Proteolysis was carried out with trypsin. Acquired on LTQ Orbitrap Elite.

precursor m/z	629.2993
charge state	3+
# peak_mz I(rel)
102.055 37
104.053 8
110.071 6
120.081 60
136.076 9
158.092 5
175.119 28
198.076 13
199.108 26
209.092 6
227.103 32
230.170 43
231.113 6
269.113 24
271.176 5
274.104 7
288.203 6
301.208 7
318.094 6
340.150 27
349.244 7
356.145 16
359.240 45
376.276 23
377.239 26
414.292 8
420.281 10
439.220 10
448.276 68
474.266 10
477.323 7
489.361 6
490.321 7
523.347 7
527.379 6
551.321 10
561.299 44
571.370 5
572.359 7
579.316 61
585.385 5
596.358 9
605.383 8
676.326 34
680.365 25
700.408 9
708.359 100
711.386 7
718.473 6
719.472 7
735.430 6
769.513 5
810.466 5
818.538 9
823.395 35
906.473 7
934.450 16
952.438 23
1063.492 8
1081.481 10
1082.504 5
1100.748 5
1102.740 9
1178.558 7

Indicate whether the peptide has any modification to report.
Yes, the peptide has a TMT 6/10/11-plex tag on the N-terminus.

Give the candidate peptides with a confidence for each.
(+229.16)-FAMEPEEFDSDALR (0.99)

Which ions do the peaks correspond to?
175.12 [y1 +R], 288.20 [y2 +L], 359.24 [y3 +A], 474.27 [y4 +D], 561.30 [y5 +S], 676.33 [y6 +D], 823.40 [y7 +F], 952.44 [y8 +E], 1081.48 [y9 +E], 377.24 [b1 +(+229.16)-F], 448.28 [b2 +A], 579.32 [b3 +M], 708.36 [b4 +E], 934.45 [b6 +PE], 1063.49 [b7 +E], 158.09 [y1-NH3], 271.18 [y2-NH3], 349.24 [a1], 420.28 [a2], 551.32 [a3], 680.37 [a4], 199.11 [internal-EP-CO], 209.09 [internal-EP-H2O], 227.10 [internal-EP], 274.10 [internal-SDA], 318.09 [internal-DSD], 356.15 [internal-EPE], 102.06 [imm(E)], 104.05 [imm(M)], 120.08 [imm(F)], 230.17 [whole tag]